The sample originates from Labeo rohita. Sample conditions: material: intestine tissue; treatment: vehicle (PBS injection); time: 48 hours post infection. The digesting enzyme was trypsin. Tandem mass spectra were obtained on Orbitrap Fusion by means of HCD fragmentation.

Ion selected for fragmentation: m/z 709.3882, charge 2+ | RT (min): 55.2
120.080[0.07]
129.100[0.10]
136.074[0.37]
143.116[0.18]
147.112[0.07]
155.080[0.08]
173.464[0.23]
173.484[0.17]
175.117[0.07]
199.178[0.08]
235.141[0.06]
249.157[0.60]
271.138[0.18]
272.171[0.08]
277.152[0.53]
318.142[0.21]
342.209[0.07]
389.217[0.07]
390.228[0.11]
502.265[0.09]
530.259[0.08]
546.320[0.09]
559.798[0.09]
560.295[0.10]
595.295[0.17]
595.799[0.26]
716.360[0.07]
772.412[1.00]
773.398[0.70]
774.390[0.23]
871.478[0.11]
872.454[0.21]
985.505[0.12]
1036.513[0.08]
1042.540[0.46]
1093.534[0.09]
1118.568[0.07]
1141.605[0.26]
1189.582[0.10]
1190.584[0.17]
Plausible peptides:
#1 IYVGNVPEGVTAAK	confident
Modifications: none
From protein: RNA-binding protein 14 (ROHU_020560, A0A498ND29)
Location: 80-93
Organism: Labeo rohita
Neutral mass: 1416.762 Da
Annotated peaks: 772.41 y8, 249.16 a2, 277.15 b2, 1042.54 y11, 136.07 immonium Y, 1141.61 y12, 872.45 b8, 271.14 int. VGN, 871.48 y9, 390.23 y4, 129.10 y1-18, 546.32 y6, 530.26 b5-17, 147.11 y1